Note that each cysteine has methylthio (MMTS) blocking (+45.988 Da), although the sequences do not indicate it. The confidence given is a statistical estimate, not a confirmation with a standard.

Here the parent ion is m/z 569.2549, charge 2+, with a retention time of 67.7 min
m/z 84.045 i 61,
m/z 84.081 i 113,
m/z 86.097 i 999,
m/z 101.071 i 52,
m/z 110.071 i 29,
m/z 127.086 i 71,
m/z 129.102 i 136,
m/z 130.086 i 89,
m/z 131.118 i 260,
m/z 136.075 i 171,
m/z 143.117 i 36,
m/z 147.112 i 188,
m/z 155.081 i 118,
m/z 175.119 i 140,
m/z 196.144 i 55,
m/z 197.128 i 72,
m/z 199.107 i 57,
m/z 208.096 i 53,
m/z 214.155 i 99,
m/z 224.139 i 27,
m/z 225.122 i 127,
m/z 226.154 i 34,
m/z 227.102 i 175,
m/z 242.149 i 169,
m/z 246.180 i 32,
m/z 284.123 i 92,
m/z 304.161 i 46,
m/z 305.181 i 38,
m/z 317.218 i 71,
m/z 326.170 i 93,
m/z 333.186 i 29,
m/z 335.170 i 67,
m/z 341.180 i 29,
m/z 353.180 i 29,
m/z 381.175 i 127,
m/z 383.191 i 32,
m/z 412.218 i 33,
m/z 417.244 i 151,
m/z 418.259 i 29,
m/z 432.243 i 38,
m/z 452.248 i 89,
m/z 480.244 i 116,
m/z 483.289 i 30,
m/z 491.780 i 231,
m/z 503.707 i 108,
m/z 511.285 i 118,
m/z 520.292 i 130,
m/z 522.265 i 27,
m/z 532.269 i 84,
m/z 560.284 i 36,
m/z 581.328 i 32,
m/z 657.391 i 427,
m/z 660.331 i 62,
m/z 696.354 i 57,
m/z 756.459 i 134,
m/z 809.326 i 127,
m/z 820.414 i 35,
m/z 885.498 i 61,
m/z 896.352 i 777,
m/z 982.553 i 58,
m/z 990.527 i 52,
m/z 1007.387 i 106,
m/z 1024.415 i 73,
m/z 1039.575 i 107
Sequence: IQSCQDLER
Probability correct: 0.99
Modifications: only the fixed ones
Monoisotopic mass: 1136.4954 Da
Explained intensity: 44%
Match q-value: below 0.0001
Species: Saccharomyces cerevisiae
Neutral mass: 1136.495 Da
Peak assignments:
84.045: imm E-H2O
86.097: imm L/I
101.071: imm Q
175.119: y1
214.155: a2
224.139: b2-H2O
225.122: b2-NH3
242.149: b2
304.161: y2
417.244: y3
503.707: y8-H2O++
532.269: y4
660.331: y5
809.326: y6
896.352: y7
1007.387: y8-NH3
1024.415: y8

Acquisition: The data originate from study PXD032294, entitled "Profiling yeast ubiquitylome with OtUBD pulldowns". Species: Saccharomyces cerevisiae. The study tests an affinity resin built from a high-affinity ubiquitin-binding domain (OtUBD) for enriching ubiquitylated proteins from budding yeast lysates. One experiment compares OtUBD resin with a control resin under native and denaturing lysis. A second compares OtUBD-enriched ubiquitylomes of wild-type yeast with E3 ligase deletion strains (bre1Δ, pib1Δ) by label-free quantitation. Conditions of this sample: material: whole cell lysate, affinity pulldown eluate; medium: YPD; time: mid-exponential phase. Cleaved with trypsin. Tandem mass spectra were obtained on Q Exactive.